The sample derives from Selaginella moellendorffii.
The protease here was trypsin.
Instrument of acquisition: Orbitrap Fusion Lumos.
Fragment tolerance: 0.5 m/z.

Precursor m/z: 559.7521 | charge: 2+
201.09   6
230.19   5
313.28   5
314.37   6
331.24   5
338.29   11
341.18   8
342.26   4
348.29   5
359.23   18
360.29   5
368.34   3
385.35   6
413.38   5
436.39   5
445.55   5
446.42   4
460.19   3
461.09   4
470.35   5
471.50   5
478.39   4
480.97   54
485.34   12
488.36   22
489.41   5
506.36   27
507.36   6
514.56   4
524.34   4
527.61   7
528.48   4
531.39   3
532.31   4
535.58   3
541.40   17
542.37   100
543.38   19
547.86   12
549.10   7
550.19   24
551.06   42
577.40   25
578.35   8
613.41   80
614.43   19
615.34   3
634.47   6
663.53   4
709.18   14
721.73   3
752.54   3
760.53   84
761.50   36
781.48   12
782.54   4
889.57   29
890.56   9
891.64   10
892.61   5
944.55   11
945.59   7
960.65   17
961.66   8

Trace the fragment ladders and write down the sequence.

Precursor m/z = 559.7521, charge = 2+, neutral mass = 1117.490 Da.

y series, C-terminal end first, starting from the mass of water plus a proton (19.018):
y2 338.29: +319.27 = a gap, perhaps R + Y
y3 485.34: +147.05 = a mass that would fit F, or M(+15.99)
y4 542.37: +57.03 = G
y5 613.41: +71.04 = A
y6 760.53: +147.12 = F
y7 889.57: +129.04 = E
y8 960.65: +71.08 = A
The gap from the last y ion to the whole peptide (MH+) is 157.85, which corresponds to a gap, perhaps A + S, or G + T

b series read N-terminus first; origin at a proton (1.007):
b? 230.19: +229.18 = a gap, perhaps D + N, or K/Q + T
b? 359.23: +129.04 = E
b? 506.36: +147.13 = F
b? 577.40: +71.04 = A
b? 634.47: +57.07 = G
b? 781.48: +147.01 = a mass that would fit F, or M(+15.99)
b? 944.55: +163.07 = Y
Going from the last b ion to the whole peptide (MH+ minus water): 155.94 = R

Sequence with mass gaps: {157.85}AEFAG{147.01}YR.

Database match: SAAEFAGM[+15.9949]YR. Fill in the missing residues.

- SA: calculated 158.069, observed 157.85
- M[+15.9949]: calculated 147.035, observed 147.01
Calculated mass 1117.486 Da; observed 1117.490 Da.

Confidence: very high
Peak assignments:
m/z 338.29: y2+ +YR
m/z 485.34: y3+ +M[+15.9949]
m/z 542.37: y4+ +G
m/z 613.41: y5+ +A
m/z 760.53: y6+ +F
m/z 889.57: y7+ +E
m/z 960.65: y8+ +A
m/z 480.97: y8++
m/z 230.19: b3+ +SAA
m/z 359.23: b4+ +E
m/z 506.36: b5+ +F
m/z 577.40: b6+ +A
m/z 634.47: b7+ +G
m/z 781.48: b8+ +M[+15.9949]
m/z 944.55: b9+ +Y
m/z 524.34: y4-H2O+
m/z 341.18: b4-H2O+
m/z 488.36: b5-H2O+
m/z 331.24: a4+
m/z 478.39: a5+
m/z 551.06: precursor-H2O++
m/z 360.29: b4+ isotope
m/z 489.41: b5-H2O+ isotope
m/z 507.36: b5+ isotope
m/z 543.38: y4+ isotope
m/z 578.35: b6+ isotope
m/z 614.43: y5+ isotope
m/z 761.50: y6+ isotope
m/z 782.54: b8+ isotope
m/z 890.56: y7+ isotope
m/z 945.59: b9+ isotope
m/z 961.66: y8+ isotope